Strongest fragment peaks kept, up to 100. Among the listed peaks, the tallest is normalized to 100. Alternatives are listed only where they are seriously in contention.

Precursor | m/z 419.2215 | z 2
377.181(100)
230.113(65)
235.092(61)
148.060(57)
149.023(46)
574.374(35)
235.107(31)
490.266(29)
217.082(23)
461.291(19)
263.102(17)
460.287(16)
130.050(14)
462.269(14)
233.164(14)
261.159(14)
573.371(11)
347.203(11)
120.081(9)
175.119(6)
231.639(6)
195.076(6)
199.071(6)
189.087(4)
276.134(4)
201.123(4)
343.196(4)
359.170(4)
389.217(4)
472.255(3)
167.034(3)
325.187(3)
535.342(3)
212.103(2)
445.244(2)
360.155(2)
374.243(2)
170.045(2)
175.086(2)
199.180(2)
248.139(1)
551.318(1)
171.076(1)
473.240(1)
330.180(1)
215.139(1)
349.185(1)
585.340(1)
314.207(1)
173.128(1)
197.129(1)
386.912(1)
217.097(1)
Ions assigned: y1 at 148.060, y2 at 235.092, b2 at 230.113, b3 at 377.181, b4 at 490.266, y1-H2O at 130.050, y2-H2O at 217.082, b2-H2O at 212.103, b3-H2O at 359.170, b3-NH3 at 360.155, b4-H2O at 472.255, b4-NH3 at 473.240, b5-H2O at 585.340, a3 at 349.185, a4 at 462.269, internal-IS-CO at 173.128, internal-IS at 201.123, internal-FI-CO at 233.164, internal-QF-CO at 248.139, internal-FI at 261.159, internal-QF at 276.134, internal-IIS at 314.207, internal-FII at 374.243, internal-QFI at 389.217, immonium F at 120.081
Sequence: TQFIISE
Estimated probability: 0.98
Monoisotopic mass: 836.4280 Da; Error: +0.6 ppm; From protein: Large ribosomal subunit protein uL16c (rpl16, P56793); Location: 129-135; Species: Arabidopsis thaliana; Measured neutral mass: 836.428 Da

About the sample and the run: The origin of the sample is Arabidopsis thaliana. The sample: strain: Col-0; extract: anti-YFP co-immunoprecipitate. Digested with trypsin. The mass spectrometer used for acquisition was Q Exactive. These are deconvoluted peaks, so an ion of higher charge, the precursor included, can appear at its 1+ m/z.